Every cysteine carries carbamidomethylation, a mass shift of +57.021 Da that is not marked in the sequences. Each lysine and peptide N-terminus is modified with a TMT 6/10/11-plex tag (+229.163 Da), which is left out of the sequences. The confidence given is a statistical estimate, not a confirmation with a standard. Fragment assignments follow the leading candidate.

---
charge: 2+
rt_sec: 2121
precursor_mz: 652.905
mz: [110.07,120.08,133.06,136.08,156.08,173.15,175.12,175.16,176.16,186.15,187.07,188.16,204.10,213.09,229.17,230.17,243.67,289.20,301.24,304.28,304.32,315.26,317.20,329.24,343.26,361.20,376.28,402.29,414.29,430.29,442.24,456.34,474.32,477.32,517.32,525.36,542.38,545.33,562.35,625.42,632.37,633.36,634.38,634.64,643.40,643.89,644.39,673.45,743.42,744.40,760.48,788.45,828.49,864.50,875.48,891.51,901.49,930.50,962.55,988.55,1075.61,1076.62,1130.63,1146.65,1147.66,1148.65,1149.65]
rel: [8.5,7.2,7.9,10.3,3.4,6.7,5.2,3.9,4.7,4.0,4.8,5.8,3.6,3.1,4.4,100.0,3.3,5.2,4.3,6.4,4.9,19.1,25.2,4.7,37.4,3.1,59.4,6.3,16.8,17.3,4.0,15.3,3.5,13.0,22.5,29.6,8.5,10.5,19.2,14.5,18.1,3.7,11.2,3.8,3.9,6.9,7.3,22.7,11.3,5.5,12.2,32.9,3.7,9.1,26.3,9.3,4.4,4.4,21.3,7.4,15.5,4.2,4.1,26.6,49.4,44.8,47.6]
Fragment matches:
230.17	intact tag
315.26	a1
343.26	b1
376.28	y1
414.29	b2
477.32	y2
545.33	b3
632.37	b4
644.39	precursor-17(2+)
673.45	y4
760.48	y5
828.49	b6
891.51	y6
962.55	y7
Peptide call: IAMSPVTK, 99%
Explained intensity: 37% | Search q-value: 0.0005 | Measured neutral mass: 1303.795 Da | Order taken from the database: P5-V6

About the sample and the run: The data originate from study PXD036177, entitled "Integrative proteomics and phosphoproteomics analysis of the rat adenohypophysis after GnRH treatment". The origin of the sample is Rattus norvegicus. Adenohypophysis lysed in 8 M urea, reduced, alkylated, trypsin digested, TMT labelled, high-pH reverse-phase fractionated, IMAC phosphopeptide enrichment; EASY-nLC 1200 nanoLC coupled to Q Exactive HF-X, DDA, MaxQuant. Conditions of this sample: material: adenohypophysis; multiplexed conditions: negative control and GnRH (gonadorelin) treated. Proteins were subjected to digestion with trypsin. Precursor fragmentation: HCD.